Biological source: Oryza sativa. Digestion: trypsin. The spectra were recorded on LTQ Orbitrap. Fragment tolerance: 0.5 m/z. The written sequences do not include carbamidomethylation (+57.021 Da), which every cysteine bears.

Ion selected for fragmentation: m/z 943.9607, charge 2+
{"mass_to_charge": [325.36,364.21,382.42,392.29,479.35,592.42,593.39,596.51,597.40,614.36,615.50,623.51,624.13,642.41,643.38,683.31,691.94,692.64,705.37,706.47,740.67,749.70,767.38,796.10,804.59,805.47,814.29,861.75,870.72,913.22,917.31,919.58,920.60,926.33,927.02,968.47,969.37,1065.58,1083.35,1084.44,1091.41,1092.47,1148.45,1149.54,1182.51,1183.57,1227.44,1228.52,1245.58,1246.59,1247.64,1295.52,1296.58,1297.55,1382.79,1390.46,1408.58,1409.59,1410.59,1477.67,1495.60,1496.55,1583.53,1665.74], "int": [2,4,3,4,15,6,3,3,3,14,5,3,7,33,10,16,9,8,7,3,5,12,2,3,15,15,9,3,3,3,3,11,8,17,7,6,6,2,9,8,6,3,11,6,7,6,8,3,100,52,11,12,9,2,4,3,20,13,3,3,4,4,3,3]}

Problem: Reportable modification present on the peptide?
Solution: Nope.

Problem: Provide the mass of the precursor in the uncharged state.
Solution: (m/z − 1.00728) × 2 = 1885.907 Da.

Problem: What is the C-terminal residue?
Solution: Lysine, K.

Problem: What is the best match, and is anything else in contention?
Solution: FLEDHPGGDDVLLSSTGK
Certainty: firm

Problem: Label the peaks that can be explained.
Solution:
- y4, 392.29
- y5 +S, 479.35
- y6 +L, 592.42
- y7 +L, 705.37
- y8 +V, 804.59
- y9 +D, 919.58
- y11 +GD, 1091.41
- y12 +G, 1148.45
- y13 +P, 1245.58
- y13 2+, 623.51
- y14 +H, 1382.79
- y14 2+, 691.94
- y15 2+ +D, 749.70
- y16 2+ +E, 814.29
- b5, 642.41
- b9, 968.47
- b10 +D, 1083.35
- b11 +V, 1182.51
- b12 +L, 1295.52
- b13 +L, 1408.58
- b14 +S, 1495.60
- y13-H2O, 1227.44
- b5-H2O, 624.13
- b14-H2O, 1477.67
- b16-H2O, 1665.74
- a5 or y13-H2O 2+, 614.36
- y6 isotope, 593.39
- b5 isotope, 643.38
- y7 isotope, 706.47
- y9 isotope, 920.60
- b10 isotope, 1084.44
- y11 isotope, 1092.47
- y12 isotope, 1149.54
- b11 isotope, 1183.57
- y13 isotope, 1246.59
- b12 isotope, 1296.58
- b13 isotope, 1409.59
- b14 isotope, 1496.55

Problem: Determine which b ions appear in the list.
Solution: b5, b9, b10, b11, b12, b13 and b14.

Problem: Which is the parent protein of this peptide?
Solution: Cytochrome b5 (Os05g0108800, P49100), residues 37 to 54.